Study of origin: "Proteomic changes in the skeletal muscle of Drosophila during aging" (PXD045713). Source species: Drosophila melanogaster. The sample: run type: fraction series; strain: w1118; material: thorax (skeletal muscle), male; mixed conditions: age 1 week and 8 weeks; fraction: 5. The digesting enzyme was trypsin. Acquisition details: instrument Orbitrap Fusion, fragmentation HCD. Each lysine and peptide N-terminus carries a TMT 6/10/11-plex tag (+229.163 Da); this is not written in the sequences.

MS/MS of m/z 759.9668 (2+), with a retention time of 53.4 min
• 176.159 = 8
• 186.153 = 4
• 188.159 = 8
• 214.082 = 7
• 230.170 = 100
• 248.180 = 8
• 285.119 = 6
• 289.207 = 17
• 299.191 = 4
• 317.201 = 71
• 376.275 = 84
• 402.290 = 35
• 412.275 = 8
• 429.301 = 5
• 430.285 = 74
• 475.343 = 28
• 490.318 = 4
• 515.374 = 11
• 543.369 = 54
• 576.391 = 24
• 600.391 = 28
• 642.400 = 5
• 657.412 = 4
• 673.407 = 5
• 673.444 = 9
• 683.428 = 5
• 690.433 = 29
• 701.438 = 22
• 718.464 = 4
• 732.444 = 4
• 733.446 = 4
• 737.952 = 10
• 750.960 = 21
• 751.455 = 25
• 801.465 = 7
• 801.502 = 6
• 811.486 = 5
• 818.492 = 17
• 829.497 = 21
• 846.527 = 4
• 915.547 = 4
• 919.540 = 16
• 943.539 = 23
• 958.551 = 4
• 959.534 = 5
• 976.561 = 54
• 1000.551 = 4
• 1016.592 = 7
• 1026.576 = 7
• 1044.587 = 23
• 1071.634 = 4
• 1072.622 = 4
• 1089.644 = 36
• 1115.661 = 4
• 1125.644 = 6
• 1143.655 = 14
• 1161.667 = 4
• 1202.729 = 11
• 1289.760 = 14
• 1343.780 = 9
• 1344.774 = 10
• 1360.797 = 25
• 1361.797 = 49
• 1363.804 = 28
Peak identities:
y1	376.275
y2	475.343
y6	818.492
y7	919.540
y8	976.561
y9	1089.644
y10	1202.729
b1	317.201
b2	430.285
b3	543.369
b4	600.391
b5	701.438
b9	1044.587
b10	1143.655
y6-NH3	801.465
y8-H2O	958.551
y8-NH3	959.534
y9-H2O	1071.634
y9-NH3	1072.622
b2-H2O	412.275
b5-H2O	683.428
b9-H2O	1026.576
b10-H2O	1125.644
a1	289.207
a2	402.290
a3	515.374
a5	673.444
a9	1016.592
a10	1115.661
precursor-H2O^2	750.960
precursor-NH3^2	751.455
intact tag	230.170
Best hit: SLLGTSANAVK
ID confidence: 45%
Alternatives: SLLTGSANAVK (prob. 25%); other (prob. 30%)
Neutral mass: 1517.919 Da